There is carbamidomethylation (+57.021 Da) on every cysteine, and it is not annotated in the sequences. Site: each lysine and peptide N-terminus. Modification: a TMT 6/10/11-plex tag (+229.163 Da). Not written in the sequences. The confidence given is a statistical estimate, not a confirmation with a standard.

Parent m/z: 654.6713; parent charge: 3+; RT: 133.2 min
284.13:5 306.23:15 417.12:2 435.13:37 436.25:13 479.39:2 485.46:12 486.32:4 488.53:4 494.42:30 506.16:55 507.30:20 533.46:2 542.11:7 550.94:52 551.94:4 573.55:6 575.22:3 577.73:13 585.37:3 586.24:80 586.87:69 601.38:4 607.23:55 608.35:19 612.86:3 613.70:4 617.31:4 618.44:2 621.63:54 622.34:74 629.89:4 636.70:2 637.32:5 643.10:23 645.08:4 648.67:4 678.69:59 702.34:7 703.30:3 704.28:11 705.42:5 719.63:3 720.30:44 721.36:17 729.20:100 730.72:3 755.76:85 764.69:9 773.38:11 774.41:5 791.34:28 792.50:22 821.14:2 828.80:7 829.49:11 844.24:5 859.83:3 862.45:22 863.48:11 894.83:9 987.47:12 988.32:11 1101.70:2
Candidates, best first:
1. WSNSPADIAALTAEMR: 0.99
Mods: only the fixed ones
Monoisotopic mass: 1960.9880 Da
Protein match: Serine/threonine-protein kinase CTR1 (PAPYR_4122, A0ABQ8UKI7)
Measured neutral mass: 1960.992 Da
Peak annotations:
ion	m/z
y2	306.23
y3-H2O	417.12
y3	435.13
y3 iso1	436.25
b7(2+)	494.42
y4	506.16
y4 iso1	507.30
b8(2+)	550.94
b9-H2O(2+) or b9-NH3(2+)	577.73
b9(2+)	586.24
y5	607.23
y5 iso1	608.35
b10-H2O(2+)	612.86
b3	617.31
b10(2+)	621.63
y12(2+)	629.89
b11(2+)	678.69
y6-H2O	702.34
b4	704.28
b4 iso1	705.42
y6	720.30
y6 iso1	721.36
b12(2+)	729.20
b13(2+) or y15-H2O(2+)	764.69
y7-H2O or a5	773.38
y7	791.34
y8	862.45
y8 iso1	863.48
b15(2+)	894.83
b7	987.47

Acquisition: The sample is from Paratrimastix pyriformis. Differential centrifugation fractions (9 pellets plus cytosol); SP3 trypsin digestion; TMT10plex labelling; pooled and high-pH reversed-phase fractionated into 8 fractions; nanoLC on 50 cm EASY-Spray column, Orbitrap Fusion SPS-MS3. Sample conditions: material: cells; tmt channels: differential centrifugation subcellular fractions (LOPIT). Digestion: trypsin. Fragmentation: CID; instrument: Orbitrap Fusion. Fragment m/z values are accurate only to about 0.5.